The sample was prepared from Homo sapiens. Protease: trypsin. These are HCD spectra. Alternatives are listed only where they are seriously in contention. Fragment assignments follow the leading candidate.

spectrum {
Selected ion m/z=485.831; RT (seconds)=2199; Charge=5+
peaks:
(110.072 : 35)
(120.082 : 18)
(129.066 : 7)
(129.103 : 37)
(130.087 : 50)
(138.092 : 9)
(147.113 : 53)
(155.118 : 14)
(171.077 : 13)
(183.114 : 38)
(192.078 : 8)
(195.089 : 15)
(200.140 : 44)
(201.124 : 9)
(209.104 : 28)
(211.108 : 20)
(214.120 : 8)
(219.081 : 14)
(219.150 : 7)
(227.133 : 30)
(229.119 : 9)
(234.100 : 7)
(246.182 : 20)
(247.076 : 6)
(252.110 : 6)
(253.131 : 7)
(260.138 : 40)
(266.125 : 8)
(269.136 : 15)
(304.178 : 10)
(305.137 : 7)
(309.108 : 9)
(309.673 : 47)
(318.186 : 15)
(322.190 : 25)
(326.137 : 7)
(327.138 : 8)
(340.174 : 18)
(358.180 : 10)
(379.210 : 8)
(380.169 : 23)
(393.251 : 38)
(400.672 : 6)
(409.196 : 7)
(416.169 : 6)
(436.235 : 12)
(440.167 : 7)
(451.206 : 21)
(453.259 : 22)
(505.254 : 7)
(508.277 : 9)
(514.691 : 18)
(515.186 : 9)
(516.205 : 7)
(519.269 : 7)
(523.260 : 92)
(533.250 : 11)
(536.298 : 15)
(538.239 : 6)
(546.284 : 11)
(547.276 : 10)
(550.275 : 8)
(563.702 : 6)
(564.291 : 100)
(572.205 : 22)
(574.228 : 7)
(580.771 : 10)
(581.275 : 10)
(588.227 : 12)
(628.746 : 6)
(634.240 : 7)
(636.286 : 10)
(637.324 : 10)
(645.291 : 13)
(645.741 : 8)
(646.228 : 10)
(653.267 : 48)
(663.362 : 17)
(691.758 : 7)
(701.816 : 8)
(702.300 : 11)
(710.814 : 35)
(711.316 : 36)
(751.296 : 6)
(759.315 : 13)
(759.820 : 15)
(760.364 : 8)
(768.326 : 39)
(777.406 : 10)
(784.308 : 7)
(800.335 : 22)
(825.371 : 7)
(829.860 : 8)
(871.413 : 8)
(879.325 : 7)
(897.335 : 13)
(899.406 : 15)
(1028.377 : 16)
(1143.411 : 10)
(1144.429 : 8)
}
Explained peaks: 110.072 (imm H) | 120.082 (imm F) | 129.103 (y(1)-H2O) | 130.087 (y(1)-NH3) | 147.113 (y(1)) | 195.089 (internal HG) | 201.124 (internal LD-CO) | 209.104 (internal AH) | 214.120 (internal VN) | 219.081 (internal DM-CO) | 229.119 (internal LD) | 246.182 (y(2)) | 247.076 (internal DM) | 252.110 (internal HGG) | 266.125 (internal AHG) | 304.178 (b(3)-H2O) | 322.190 (b(3)) | 379.210 (b(4)) | 380.169 (internal HGGQ) | 393.251 (y(3)) | 409.196 (internal DHR) | 436.235 (b(5)) | 508.277 (y(4)) | 516.205 (internal RDED) | 523.260 (y(8)++) | 536.298 (a(6)) | 538.239 (internal EDHR) | 546.284 (b(6)-H2O) | 564.291 (b(6)) | 580.771 (y(9)++) | 581.275 (y(9)++ M+1) | 636.286 (y(10)-H2O++) | 637.324 (y(5)) | 645.291 (y(10)++) | 663.362 (b(7)) | 701.816 (y(11)-H2O++) | 702.300 (y(11)-NH3++) | 710.814 (y(11)++) | 711.316 (y(11)++ M+1) | 759.315 (y(12)-H2O++) | 759.820 (y(12)-NH3++) | 760.364 (b(8)-NH3) | 768.326 (y(12)++) | 777.406 (b(8))
Peptide matches:
1. LAHGGQVNLDMEDHRDEDFVK: high
PTMs: none
Calculated mass: 2424.1128 Da
Explained intensity: 55%
Taxon: Homo sapiens
Precursor neutral mass: 2424.119 Da